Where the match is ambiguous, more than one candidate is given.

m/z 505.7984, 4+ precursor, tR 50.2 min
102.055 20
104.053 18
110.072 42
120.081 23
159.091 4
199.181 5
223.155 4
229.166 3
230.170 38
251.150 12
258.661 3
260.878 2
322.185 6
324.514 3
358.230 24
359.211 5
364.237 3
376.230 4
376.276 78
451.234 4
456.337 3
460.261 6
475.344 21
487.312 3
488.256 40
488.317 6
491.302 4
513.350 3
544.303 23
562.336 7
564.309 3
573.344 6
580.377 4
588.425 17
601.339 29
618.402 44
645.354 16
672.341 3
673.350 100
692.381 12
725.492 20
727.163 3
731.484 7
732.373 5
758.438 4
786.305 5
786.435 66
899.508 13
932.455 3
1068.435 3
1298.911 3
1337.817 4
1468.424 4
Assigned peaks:
imm(E): 102.055
imm(M): 104.053
imm(H): 110.072
cleaved tag: 230.170
int(ALH): 322.185
b1: 359.211
y1: 376.276
a2: 460.261
y2: 475.344
b2: 488.256
y6^2: 488.317
a3: 573.344
y8^2: 580.377
y3: 588.425
b3: 601.339
y4: 725.492
b4: 732.373
y11-NH3^2: 758.438
b6: 932.455
Peptide matches: {"(+229.16)-EELMEALHLHLVK(+229.16)": 0.99}
PTMs: a TMT 6/10/11-plex tag on the N-terminus and a TMT 6/10/11-plex tag on K13
Calculated mass: 2019.1593 Da
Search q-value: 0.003
Protein: Tumor necrosis factor alpha-induced protein 2 (TNFAIP2, Q03169)
Organism: Homo sapiens
Neutral mass: 2019.164 Da

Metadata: Sample organism: Homo sapiens. Recorded for this sample: run type: fraction series; material: synovial tissue; mixed groups: rheumatoid arthritis pools and osteoarthritis pools; extract: high pH reversed-phase peptide fraction. Protein digestion was performed with trypsin. Note that the data were acquired on Q Exactive with HCD fragmentation.